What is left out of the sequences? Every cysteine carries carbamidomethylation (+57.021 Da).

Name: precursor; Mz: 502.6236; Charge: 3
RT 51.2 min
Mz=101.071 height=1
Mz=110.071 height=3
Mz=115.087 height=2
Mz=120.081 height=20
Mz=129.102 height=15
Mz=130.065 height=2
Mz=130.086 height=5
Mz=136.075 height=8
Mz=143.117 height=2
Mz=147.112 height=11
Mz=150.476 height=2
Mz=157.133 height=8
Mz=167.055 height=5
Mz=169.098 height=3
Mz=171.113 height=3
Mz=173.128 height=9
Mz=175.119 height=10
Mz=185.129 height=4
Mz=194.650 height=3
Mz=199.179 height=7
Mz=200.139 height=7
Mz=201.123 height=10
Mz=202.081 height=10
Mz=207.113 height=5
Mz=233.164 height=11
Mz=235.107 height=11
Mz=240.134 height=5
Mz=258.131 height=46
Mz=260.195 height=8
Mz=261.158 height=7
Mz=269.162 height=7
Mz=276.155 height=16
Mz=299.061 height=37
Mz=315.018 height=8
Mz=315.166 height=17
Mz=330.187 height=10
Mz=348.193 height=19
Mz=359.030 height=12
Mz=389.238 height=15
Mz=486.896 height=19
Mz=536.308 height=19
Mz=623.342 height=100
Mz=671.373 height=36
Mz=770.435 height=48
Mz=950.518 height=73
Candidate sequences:
  LSNIKDVLSFLEK (99%)
Mods: none
Precursor error: -0.7 ppm
Bonds covered: 10 of 12
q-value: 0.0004
Precursor neutral mass: 1504.849 Da
Order taken from the database: L1-S2, I4-K5
Fragment assignments: y1 = 147.112 | y2 = 276.155 | y3 = 389.238 | y4 = 536.308 | y5 = 623.342 | y8 = 950.518 | b2 = 201.123 | b3 = 315.166 | b6 = 671.373 | b7 = 770.435 | y1-H2O = 129.102 | y1-NH3 = 130.086 | a2 = 173.128 | internal SN = 202.081 | internal SF-CO = 207.113 | internal FL-CO = 233.164 | internal SF = 235.107 | internal FL = 261.158 | internal LSF = 348.193 | immonium F = 120.081

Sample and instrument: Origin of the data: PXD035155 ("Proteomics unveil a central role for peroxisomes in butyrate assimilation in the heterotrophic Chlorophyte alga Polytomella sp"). This one is from Polytomella sp. SAG 198.80. The study asks which metabolic pathways let the non-photosynthetic green alga Polytomella sp. assimilate butyrate, a volatile fatty acid found in dark fermentation effluents. Cells were grown on acetate or butyrate at 1 gC/L, sampled in exponential phase and compared by label-free quantitative proteomics, with three biological replicates per carbon source. Sample conditions: strain: SAG 198.80; material: cells; medium: HAP medium with acetate (1 gC/L); time: exponential growth phase. Proteins were subjected to digestion with trypsin. MS instrument: Q Exactive HF.